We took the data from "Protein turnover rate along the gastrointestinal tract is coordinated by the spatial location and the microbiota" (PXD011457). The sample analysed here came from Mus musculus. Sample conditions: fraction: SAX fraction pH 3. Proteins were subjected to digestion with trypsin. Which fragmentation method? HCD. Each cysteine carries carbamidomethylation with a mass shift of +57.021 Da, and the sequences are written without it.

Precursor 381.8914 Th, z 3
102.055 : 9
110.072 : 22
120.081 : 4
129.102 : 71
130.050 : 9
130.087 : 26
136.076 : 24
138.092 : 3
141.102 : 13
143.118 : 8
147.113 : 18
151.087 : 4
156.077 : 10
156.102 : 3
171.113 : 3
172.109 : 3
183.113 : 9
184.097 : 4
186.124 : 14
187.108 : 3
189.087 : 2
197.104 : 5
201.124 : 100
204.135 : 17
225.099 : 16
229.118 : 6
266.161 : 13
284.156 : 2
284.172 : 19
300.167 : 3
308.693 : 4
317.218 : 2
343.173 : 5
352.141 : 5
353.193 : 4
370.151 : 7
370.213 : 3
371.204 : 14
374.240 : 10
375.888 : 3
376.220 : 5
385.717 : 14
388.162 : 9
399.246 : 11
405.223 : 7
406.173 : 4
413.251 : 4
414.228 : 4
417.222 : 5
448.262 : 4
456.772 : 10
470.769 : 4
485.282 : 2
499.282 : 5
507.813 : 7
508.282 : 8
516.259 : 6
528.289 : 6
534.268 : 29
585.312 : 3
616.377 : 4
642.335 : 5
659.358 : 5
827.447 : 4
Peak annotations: y(1) +K (147.113); y(2) +G (204.135); y(3) +L (317.218); y(9)++ (508.282); b(7) (827.447); b(7)++ (414.228); b(8)++ +L (470.769); b(9)++ +G (499.282); y(1)-H2O (129.102); y(1)-NH3 (130.087); y(2)-H2O (186.124); y(2)-NH3 (187.108); y(7)-NH3++ (385.717); b(7)-H2O++ (405.223); parent-H2O+++ (375.888); parent-NH3+++ (376.220); imm. E (102.055)
Peptide call: KEVEEVILGK (tentative)